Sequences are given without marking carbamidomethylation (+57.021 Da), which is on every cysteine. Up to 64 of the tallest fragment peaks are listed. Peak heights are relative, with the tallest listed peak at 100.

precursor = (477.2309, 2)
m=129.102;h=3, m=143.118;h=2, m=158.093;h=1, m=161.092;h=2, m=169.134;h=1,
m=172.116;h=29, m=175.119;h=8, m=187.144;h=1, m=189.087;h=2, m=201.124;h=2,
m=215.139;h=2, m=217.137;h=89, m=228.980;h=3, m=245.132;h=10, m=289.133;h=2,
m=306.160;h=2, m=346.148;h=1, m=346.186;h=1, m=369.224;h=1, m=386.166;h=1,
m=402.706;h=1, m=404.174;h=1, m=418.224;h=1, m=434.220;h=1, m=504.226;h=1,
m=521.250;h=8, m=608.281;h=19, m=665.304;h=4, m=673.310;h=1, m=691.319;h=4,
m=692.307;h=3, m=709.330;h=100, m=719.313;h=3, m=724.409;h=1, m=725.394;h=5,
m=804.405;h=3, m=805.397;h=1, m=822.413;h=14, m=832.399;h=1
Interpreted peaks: 158.093 -> y1-NH3, 161.092 -> TS-CO internal, 175.119 -> y1, 187.144 -> IT-CO internal, 189.087 -> TS internal, 215.139 -> IT internal, 217.137 -> a2, 245.132 -> b2, 289.133 -> y2-NH3, 306.160 -> y2, 402.706 -> y7-H2O²⁺, 434.220 -> y3, 504.226 -> y4-NH3, 521.250 -> y4, 608.281 -> y5, 691.319 -> y6-H2O, 692.307 -> y6-NH3, 709.330 -> y6, 804.405 -> y7-H2O, 822.413 -> y7
Matches:
1) MITSSQMR (0.99)
Mods: none
Calculated monoisotopic mass: 952.4470 Da
Error: +0.2 ppm
Share of listed intensity explained: 81%
Bonds covered: 7 of 7
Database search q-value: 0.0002
Neutral mass: 952.447 Da

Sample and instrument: Experimental condition: organism: Metallosphaera javensis; material: whole cells; treatment: none (host monoculture). Digest: trypsin. Tandem mass spectra were obtained on Orbitrap Exploris 480 by means of HCD fragmentation.